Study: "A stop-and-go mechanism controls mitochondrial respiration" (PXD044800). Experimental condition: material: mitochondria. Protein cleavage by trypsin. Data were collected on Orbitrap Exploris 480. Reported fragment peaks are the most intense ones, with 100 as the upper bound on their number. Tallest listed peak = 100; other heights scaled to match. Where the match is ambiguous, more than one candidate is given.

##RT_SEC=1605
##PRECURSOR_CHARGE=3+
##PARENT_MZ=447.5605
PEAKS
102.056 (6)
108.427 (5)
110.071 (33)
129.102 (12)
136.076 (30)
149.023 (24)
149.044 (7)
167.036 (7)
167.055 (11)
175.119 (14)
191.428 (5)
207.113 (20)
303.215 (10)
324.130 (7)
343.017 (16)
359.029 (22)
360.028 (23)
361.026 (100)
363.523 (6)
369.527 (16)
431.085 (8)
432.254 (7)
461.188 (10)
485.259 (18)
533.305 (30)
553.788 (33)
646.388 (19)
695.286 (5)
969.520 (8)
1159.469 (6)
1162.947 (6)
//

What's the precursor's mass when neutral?
1339.660 Da, the result of (m/z minus 1.00728) times 3.

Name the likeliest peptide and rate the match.
AYHGEHLTEKR
Probability correct: 0.99

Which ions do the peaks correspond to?
175.119 y1 | 303.215 y2 | 432.254 y3 | 533.305 y4 | 646.388 y5 | 969.520 y8 | 485.259 y8++ | 553.788 y9++ | 369.527 y9+++ | 695.286 b6 | 207.113 a2 | 324.130 HGE internal | 461.188 HGEH internal | 102.056 imm. E | 110.071 imm. H | 136.076 imm. Y